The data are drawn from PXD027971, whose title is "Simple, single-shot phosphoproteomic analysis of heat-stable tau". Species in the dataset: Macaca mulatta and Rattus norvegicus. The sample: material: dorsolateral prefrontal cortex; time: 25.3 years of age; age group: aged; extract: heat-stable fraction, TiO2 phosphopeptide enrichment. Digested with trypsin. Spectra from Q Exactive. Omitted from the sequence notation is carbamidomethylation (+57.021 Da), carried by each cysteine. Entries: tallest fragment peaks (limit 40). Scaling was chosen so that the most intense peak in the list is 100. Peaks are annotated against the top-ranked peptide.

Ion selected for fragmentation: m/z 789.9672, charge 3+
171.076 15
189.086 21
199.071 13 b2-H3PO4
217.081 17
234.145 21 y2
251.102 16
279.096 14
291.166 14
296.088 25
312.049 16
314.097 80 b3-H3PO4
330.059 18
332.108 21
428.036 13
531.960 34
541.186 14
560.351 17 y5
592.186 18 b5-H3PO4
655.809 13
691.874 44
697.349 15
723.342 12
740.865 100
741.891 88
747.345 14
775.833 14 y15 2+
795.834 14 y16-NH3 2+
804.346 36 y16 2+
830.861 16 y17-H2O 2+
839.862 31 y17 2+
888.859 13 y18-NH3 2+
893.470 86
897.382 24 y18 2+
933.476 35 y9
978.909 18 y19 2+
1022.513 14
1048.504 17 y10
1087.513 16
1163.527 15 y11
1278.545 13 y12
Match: S(ph)EDYDAGGSQDDDGSNDRGISK
Estimated confidence: 95%
Mods: phosphorylation on S1
Formula: C88H135N28O47P
Monoisotopic mass: 2366.8772 Da
Explained intensity: 38%
Bonds covered: 11 of 21
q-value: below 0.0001
Precursor neutral mass: 2366.880 Da
Residues the ladder does not order: S1-D3, G8-Q10, G14-D17, R18-I20, S21-K22